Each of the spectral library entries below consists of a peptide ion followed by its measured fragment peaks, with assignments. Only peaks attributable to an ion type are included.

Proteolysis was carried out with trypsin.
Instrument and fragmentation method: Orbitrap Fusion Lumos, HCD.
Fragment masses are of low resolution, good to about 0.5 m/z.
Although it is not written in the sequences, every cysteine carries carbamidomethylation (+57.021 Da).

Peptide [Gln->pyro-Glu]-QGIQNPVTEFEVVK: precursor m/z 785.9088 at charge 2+
(169.08 7) = b2
(246.16 9) = y2
(254.21 22) = a3
(282.12 14) = b3
(345.25 6) = y3
(410.21 21) = b4
(411.17 6) = b4 isotope
(474.32 11) = y4
(507.26 22) = b5-NH3
(524.33 34) = b5
(525.26 10) = b5 isotope
(621.35 20) = b6 or y5
(703.37 21) = b7-NH3
(704.31 8) = b7-NH3 isotope
(750.45 12) = y6
(851.51 33) = y7
(852.50 16) = y7 isotope
(950.52 11) = y8 or b9
(1047.66 100) = y9
(1048.62 55) = y9 isotope
(1161.69 21) = y10
(1162.62 15) = y10 isotope
Confidence: confident, 99%

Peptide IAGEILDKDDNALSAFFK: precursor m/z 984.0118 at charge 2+
(185.13 17) = b2
(242.14 19) = b3
(294.23 47) = y2
(343.23 35) = a4
(353.20 10) = b4-H2O
(371.20 100) = b4
(372.15 20) = b4 isotope
(441.25 34) = y3
(456.31 25) = a5
(484.31 41) = b5
(485.38 15) = b5 isotope
(512.34 27) = y4
(569.37 15) = a6
(597.49 15) = b6
(599.37 50) = y5
(600.34 20) = y5 isotope
(628.56 36) = y11++ or b12++
(712.40 24) = y6 or b7
(742.64 24) = y13++
(799.26 14) = y14++
(892.36 49) = y16++
(897.64 17) = y8
(927.60 29) = y17++ or a9
(955.61 10) = b9
(974.95 11) = precursor-H2O++
(1012.64 18) = y9
(1070.52 13) = b10
(1127.59 39) = y10
(1128.61 21) = y10 isotope
(1238.55 13) = b12-NH3 or y11-NH3
(1255.68 55) = y11
(1256.68 43) = y11 isotope
(1352.77 10) = y12-H2O
(1370.74 68) = y12
(1371.74 49) = y12 isotope
(1466.85 10) = y13-NH3
(1483.78 40) = y13
(1484.83 42) = y13 isotope
(1596.84 13) = y14
(1597.86 10) = y14 isotope
Confidence: confident, 99%

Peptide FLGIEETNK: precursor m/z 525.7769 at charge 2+
(233.20 59) = a2
(261.16 25) = y2 or b2
(318.16 14) = b3
(362.21 8) = y3
(367.24 17) = y6++
(491.24 12) = y4
(620.35 21) = y5
(790.41 100) = y7
(791.43 43) = y7 isotope
(903.49 11) = y8
Confidence: confident, 99%

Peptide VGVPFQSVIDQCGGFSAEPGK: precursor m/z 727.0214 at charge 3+
(204.12 17) = y2
(256.10 11) = b3
(301.19 100) = y3
(412.28 13) = y4-H2O
(430.24 15) = y4
(500.35 13) = b5
(501.36 13) = y5
(569.25 14) = y11++
(588.33 32) = y6
(600.41 15) = a6
(735.40 16) = y7
(787.42 14) = b15-H2O++
(792.45 13) = y8
(814.48 22) = b8
(849.42 51) = y9
(909.63 12) = b9-H2O
(1009.48 15) = y10
Confidence: confident, 99%

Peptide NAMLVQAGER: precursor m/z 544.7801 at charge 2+
(158.08 26) = a2 or y1-NH3
(175.18 12) = y1
(289.05 6) = a3
(299.23 7) = b3-H2O
(300.20 20) = b3-NH3
(317.18 43) = b3
(361.25 10) = y3
(430.26 18) = b4
(431.27 6) = b4 isotope
(432.27 19) = y4
(452.39 7) = y8++
(560.30 52) = y5
(561.30 15) = y5 isotope
(659.40 96) = y6
(660.39 34) = y6 isotope
(772.49 100) = y7
(773.51 34) = y7 isotope
(903.54 73) = y8
(904.51 37) = y8 isotope
Confidence: confident, 99%

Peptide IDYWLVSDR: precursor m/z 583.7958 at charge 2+
(175.13 55) = y1
(201.17 30) = a2
(211.18 32) = b2-H2O
(229.10 44) = b2
(377.14 22) = y3
(476.29 41) = y4
(578.34 25) = b4
(589.40 100) = y5
(590.36 52) = y5 isotope
(775.45 94) = y6
(776.51 28) = y6 isotope
(938.53 67) = y7
(939.52 34) = y7 isotope
(1053.56 54) = y8
(1054.61 29) = y8 isotope
Confidence: confident, 99%